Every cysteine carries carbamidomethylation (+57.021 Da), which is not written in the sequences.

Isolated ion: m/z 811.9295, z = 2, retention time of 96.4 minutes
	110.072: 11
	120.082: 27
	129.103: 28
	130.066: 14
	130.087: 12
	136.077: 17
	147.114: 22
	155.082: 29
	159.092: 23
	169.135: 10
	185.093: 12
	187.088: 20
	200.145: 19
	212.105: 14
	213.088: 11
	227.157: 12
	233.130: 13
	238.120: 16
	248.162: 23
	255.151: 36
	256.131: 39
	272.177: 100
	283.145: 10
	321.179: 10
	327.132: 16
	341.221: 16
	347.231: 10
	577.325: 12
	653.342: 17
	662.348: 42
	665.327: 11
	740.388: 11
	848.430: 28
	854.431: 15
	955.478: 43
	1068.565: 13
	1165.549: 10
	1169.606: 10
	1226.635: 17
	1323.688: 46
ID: WIPGTITNYTEVTK
Probability correct: 99%
Other possibilities: n/a
Mods: none; Theoretical neutral mass: 1621.8352 Da; Error: +5.7 ppm; Bonds covered: 11 of 13; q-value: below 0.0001; Measured neutral mass: 1621.844 Da
Annotated peaks: {"272.177": "a2", "1323.688": "y12", "955.478": "y8", "662.348": "y12 2+", "256.131": "int. PGT", "155.082": "int. PG", "129.103": "y1-H2O", "248.162": "y2", "159.092": "W immonium", "147.114": "y1", "136.077": "Y immonium", "1226.635": "y11", "653.342": "y12-H2O 2+", "238.120": "int. PGT-H2O", "854.431": "y7", "1068.565": "y9", "577.325": "y5", "130.087": "y1-NH3", "740.388": "y6", "347.231": "y3", "1169.606": "y10"}

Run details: The sample originates from Candida albicans. Sample conditions: material: isolated mitochondria; extract: FASP trypsin digest. The protease used was trypsin. Acquisition: HCD on LTQ Orbitrap Elite.